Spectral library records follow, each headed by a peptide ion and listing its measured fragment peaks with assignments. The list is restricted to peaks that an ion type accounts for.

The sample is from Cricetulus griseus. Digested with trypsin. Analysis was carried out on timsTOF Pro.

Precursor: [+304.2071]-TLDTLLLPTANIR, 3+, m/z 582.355
305.211 10 cleaved tag
384.188 12 int PTAN
406.262 17 b(1)+
519.339 7 b(2)+
574.328 14 y(5)+
634.368 65 b(3)+
654.365 10 y(6)-NH3+
671.382 100 y(6)+
717.408 25 b(4)-H2O+
735.418 71 b(4)+
784.462 21 y(7)+
848.504 23 b(5)+
Estimated probability: 99%

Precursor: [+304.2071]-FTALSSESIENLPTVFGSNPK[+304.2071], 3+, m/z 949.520
217.083 7 int SE
548.371 67 y(2)+
624.372 13 b(3)+
662.413 10 y(3)+
737.451 20 b(4)+
749.447 12 y(4)+
806.469 33 y(5)+
824.475 10 b(5)+
953.540 39 y(6)+
1040.564 10 b(7)+
1109.586 12 b(8)-H2O+
1127.593 40 b(8)+
1222.661 26 b(9)-H2O+
1250.709 52 y(9)+
1369.730 31 b(10)+
1596.840 100 b(12)+
Estimated probability: 99%

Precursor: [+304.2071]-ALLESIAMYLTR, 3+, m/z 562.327
136.076 100 imm Y
157.108 12 y(1)-H2O+
348.256 9 a(1)+
376.251 36 b(1)+
389.249 10 y(3)+
489.334 54 b(2)+
552.311 15 y(4)+
602.419 36 b(3)+
683.349 9 y(5)+
731.463 19 b(4)+
754.390 32 y(6)+
800.480 10 b(5)-H2O+
818.491 6 b(5)+
954.507 8 y(8)+
Estimated probability: 99%